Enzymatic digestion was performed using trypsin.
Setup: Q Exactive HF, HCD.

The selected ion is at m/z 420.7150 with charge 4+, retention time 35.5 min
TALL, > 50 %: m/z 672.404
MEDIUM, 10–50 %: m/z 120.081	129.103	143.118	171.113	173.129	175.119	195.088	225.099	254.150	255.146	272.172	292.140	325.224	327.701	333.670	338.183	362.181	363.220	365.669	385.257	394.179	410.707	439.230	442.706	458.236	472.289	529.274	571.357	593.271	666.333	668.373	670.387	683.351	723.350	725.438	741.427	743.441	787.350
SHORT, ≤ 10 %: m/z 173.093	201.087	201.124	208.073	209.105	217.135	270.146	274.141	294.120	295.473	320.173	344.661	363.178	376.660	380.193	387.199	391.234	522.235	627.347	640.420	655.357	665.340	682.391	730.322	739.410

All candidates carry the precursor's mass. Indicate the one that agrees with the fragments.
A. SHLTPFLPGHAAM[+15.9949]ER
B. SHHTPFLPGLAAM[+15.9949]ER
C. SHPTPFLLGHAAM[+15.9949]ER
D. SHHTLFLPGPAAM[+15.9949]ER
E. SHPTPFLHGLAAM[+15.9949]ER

Candidate A, SHLTPFLPGHAAM[+15.9949]ER.

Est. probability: 99%
Explained peaks: {"b2": 225.099, "y6²⁺": 365.669, "immonium F": 120.081, "b3": 338.183, "y6-CH4SO²⁺": 333.670, "b4": 439.230, "y8²⁺": 442.706, "y5": 593.271, "b6": 683.351, "y5-CH4SO": 529.274, "y8-CH4SO²⁺": 410.707, "y7-CH4SO": 723.350, "y7²⁺": 394.179, "int PGH": 292.140, "y1": 175.119, "y6-CH4SO": 666.333, "y4-CH4SO": 458.236, "y7-CH4SO²⁺": 362.181, "y7": 787.350, "int PGHA": 363.178, "b6-H2O": 665.340, "y3-CH4SO": 387.199, "a6": 655.357, "y4": 522.235, "b3-H2O": 320.173, "y8³⁺": 295.473}